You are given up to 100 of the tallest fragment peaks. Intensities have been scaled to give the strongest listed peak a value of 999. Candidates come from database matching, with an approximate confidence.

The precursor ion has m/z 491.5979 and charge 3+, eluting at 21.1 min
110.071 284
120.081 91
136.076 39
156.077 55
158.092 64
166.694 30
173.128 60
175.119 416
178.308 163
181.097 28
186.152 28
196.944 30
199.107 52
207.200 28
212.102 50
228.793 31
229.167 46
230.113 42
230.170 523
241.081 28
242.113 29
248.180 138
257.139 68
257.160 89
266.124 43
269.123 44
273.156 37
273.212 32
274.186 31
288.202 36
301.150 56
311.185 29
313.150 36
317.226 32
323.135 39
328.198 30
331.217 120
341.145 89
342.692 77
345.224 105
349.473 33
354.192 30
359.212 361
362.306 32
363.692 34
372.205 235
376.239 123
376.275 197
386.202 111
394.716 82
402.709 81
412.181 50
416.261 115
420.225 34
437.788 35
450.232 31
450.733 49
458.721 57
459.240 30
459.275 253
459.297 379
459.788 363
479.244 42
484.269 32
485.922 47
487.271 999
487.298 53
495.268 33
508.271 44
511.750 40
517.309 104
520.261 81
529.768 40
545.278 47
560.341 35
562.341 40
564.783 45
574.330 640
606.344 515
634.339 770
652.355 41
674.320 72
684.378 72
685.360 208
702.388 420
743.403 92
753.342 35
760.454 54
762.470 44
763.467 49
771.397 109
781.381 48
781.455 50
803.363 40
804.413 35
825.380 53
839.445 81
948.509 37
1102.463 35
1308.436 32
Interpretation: [TMT6plex]-EQFHQGTAAVR
Match confidence: 99%
Modified residues: a TMT 6/10/11-plex tag on the N-terminus
Formula: C61[13C]4H102N19[15N]O19
Calculated monoisotopic mass: 1471.7735 Da
Bonds covered: 10 of 10
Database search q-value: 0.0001
Order not shown by the fragments: none
Peak assignments: 110.071 -> imm(H), 120.081 -> imm(F), 158.092 -> y1-NH3, 175.119 -> y1, 212.102 -> internal-GTA-H2O, 230.113 -> internal-GTA, 230.170 -> intact tag, 257.160 -> y2-NH3, 266.124 -> internal-HQ, 274.186 -> y2, 301.150 -> internal-GTAA, 328.198 -> y3-NH3, 331.217 -> a1, 342.692 -> y7-H2O 2+, 345.224 -> y3, 359.212 -> b1, 386.202 -> b4 2+, 416.261 -> y4, 420.225 -> y8 2+, 450.232 -> b5 2+, 459.275 -> a2, 485.922 -> parent-NH3 3+, 487.271 -> b2, 517.309 -> y5, 520.261 -> b7-H2O 2+, 564.783 -> b8 2+, 574.330 -> y6, 606.344 -> a3, 634.339 -> b3, 684.378 -> y7-H2O, 685.360 -> y7-NH3, 702.388 -> y7, 743.403 -> a4, 771.397 -> b4, 839.445 -> y8

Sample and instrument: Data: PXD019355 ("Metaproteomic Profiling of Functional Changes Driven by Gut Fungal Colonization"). organism=Mus musculus. Experimental condition: material: jejunal tissue. Protein cleavage by trypsin. The fragmentation method was HCD, and the measurements were made on Orbitrap Fusion Lumos.